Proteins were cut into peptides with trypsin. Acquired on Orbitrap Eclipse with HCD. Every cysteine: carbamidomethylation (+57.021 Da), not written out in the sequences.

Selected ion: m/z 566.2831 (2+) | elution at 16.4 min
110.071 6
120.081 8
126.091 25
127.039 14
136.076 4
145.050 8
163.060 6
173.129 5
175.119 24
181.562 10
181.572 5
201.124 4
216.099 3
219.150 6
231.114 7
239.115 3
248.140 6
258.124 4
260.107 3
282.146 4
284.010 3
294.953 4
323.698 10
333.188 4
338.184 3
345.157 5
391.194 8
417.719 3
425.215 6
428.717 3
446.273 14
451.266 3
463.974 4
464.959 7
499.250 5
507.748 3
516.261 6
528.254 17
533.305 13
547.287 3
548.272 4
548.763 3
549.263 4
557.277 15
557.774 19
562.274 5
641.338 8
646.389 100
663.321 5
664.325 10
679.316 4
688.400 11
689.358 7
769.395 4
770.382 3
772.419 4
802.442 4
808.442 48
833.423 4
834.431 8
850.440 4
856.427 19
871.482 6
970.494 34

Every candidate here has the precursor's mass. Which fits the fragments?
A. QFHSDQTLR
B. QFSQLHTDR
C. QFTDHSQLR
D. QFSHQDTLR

Chosen: B (QFSQLHTDR). Matching the b and y ions to the spectrum gives 3 for A, 7 for B, 3 for C and 4 for D.

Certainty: firm
Peak annotations: 175.119 y1 +R; 391.194 y3 +TD; 528.254 y4 +H; 641.338 y5 +L; 769.395 y6 +Q; 856.427 y7 +S; 428.717 y7^2; 258.124 b2-H2O; 345.157 b3-H2O; 248.140 a2; 557.277 prec-H2O^2; 557.774 prec-NH3^2; 110.071 imm H; 120.081 imm F